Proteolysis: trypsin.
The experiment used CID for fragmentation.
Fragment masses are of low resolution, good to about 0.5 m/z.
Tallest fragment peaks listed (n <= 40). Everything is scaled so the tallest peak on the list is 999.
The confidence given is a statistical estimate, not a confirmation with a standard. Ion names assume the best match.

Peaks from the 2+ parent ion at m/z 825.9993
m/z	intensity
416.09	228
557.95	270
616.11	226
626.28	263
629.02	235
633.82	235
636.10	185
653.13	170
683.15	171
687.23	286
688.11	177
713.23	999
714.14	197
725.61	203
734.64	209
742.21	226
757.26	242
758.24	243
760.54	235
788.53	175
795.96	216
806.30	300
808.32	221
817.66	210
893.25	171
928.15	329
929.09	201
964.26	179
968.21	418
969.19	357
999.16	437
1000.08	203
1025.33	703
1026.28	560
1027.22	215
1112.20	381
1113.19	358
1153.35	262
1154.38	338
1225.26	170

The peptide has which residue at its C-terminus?
Arginine [R].

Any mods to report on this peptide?
No, there is none to report.

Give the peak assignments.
[(1025.33, "y10"), (1026.28, "y10 isotope"), (968.21, "y9"), (687.23, "y6"), (626.28, "b6"), (1153.35, "y11"), (758.24, "y7"), (633.82, "y12 2+"), (416.09, "y3"), (616.11, "y5"), (964.26, "b10"), (683.15, "b7"), (893.25, "b9")]

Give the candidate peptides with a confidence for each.
SLLALQGPLAATVLQR [99%]

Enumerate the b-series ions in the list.
b6, b7, b9 and b10.